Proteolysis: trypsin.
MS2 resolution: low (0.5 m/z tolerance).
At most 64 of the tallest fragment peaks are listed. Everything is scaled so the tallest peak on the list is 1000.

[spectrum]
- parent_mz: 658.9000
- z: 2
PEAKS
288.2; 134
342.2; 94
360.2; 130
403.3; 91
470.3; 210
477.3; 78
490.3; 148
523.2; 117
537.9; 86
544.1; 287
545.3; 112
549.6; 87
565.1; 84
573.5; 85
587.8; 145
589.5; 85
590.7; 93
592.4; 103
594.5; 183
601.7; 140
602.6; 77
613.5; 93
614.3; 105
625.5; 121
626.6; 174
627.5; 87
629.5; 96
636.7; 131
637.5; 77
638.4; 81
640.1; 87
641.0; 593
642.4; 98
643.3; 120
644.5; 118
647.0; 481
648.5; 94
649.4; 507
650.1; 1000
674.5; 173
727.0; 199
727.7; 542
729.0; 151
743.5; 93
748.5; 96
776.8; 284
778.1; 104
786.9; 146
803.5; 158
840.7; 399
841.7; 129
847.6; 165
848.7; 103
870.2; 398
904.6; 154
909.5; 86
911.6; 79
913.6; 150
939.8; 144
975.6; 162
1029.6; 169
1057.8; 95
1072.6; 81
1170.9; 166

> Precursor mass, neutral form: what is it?
The value is 1315.785 Da, the product of (m/z − 1.00728) and 2.

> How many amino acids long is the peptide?
Length: 11 residues.

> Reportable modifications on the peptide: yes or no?
None.

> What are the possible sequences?
ETFVLTRPLIK
Assignment confidence: very high

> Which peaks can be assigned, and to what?
- 360.2: b3-H2O
- 470.3: y4 or y8^2
- 477.3: b4
- 544.1: y9^2
- 594.5: y10^2
- 626.6: y5
- 627.5: y5 iso1
- 650.1: prec-H2O^2
- 727.7: y6
- 840.7: y7
- 841.7: y7 iso1
- 847.6: b7
- 848.7: b7 iso1
- 939.8: y8
- 1057.8: b9
- 1170.9: b10

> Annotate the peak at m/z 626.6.
The annotation at m/z 626.6 is y5, which stands for the last 5 residues (RPLIK), charge 1+.

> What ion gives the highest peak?
m/z 650.1, ion prec-H2O^2, the whole peptide after loss of water.

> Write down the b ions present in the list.
b4, b7, b9 and b10.

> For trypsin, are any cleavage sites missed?
Missed sites: 0.